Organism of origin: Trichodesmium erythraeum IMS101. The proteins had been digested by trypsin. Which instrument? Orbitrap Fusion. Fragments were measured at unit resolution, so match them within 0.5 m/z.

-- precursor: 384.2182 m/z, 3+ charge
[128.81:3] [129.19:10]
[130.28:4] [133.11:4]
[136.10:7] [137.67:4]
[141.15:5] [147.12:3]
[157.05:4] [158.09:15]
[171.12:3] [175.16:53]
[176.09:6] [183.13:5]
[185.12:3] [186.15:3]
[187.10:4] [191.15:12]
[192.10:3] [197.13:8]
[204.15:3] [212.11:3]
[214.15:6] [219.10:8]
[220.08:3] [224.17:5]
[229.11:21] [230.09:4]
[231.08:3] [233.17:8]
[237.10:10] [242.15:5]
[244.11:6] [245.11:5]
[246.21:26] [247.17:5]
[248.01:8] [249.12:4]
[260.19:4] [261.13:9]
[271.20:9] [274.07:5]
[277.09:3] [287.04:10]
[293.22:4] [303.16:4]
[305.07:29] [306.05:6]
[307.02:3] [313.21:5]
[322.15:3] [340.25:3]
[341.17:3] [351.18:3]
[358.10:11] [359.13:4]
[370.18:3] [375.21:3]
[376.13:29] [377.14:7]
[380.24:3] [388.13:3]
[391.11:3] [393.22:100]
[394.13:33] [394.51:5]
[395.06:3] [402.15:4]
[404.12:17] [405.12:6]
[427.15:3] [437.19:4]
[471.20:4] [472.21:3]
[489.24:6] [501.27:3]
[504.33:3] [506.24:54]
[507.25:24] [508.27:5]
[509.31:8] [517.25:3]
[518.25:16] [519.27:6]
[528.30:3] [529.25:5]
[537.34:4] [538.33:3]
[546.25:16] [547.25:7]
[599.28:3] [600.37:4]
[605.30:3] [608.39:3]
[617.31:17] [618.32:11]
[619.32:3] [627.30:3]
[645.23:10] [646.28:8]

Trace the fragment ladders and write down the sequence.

Taking the precursor at m/z 384.2182 with its charge of 3+, we get a neutral mass of 1149.633 Da.

y ladder from the C-terminus, baseline water + proton = 19.018:
y1 175.16: +156.14 = R
y2 246.21: +71.05 = A
y3 393.22: +147.01 = F
y4 506.24: +113.02 = L/I
What remains between the final y ion and the whole peptide (MH+)? 644.40 = a gap, not read here

The b series is read from the N-terminus and starts from a proton (1.007):
b2 242.15: +241.14 = perhaps K/Q + L/I (order unknown)
b3 402.15: +160.00 = C(+57.02)
b5 546.25: +144.10 = perhaps G + S (order unknown)
b6 645.23: +98.98 = V

Combined: [gap 241.14]C[Carbamidomethyl][gap 144.10]VLFAR. These steps give only the mass of each gap. Leu and Ile weigh the same, so both are written L.

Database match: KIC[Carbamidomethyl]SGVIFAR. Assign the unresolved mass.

KI accounts for the 241.14 gap (calc. 241.179).
SG accounts for the 144.10 gap (calc. 144.053).
Calculated mass 1149.633 Da; observed 1149.633 Da.

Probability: 99%
Identified fragments:
158.09: y1-NH3
175.16: y1
229.11: y2-NH3
242.15: b2
246.21: y2
376.13: y3-NH3
377.14: y3-NH3+i
393.22: y3
394.13: y3+i
402.15: b3
506.24: y4
507.25: y4+i
546.25: b5
547.25: b5+i
645.23: b6